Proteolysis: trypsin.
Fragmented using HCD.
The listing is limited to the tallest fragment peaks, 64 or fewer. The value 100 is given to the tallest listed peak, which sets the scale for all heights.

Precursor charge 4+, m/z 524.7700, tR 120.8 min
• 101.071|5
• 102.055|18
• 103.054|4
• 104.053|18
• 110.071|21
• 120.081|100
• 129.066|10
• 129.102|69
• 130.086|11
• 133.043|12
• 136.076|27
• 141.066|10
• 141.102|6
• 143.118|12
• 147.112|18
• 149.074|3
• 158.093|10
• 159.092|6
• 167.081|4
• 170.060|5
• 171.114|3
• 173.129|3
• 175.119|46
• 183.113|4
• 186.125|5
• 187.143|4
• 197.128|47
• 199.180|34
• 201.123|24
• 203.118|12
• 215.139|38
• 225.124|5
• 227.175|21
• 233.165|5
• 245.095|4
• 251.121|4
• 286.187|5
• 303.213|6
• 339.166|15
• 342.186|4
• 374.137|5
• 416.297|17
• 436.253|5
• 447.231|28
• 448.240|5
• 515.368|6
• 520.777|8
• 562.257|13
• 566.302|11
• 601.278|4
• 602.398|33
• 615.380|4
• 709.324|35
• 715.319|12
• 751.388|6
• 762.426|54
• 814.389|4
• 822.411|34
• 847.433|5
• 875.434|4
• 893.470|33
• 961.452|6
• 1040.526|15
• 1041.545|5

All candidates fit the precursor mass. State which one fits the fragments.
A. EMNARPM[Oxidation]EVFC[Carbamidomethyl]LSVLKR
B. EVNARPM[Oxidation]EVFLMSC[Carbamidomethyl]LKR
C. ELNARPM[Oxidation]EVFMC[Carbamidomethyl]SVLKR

It is C, ELNARPM[Oxidation]EVFMC[Carbamidomethyl]SVLKR. Matched ions (b and y): 6 for A, 5 for B and 11 for C.

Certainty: 0.90
Labelled peaks:
102.06	a1
104.05	immonium M
120.08	immonium F
133.04	immonium C(cam)
158.09	y1-NH3
175.12	y1
215.14	a2
225.12	b2-H2O
245.10	int(PM[Oxidation])
286.19	y2-NH3
303.21	y2
339.17	b3-H2O
342.19	int(NAR)
374.14	int(PM[Oxidation]E)
416.30	y3
447.23	y7^2+
515.37	y4
520.78	y8^2+
566.30	b5-H2O
602.40	y5
762.43	y6
893.47	y7
961.45	b16^2+
1040.53	y8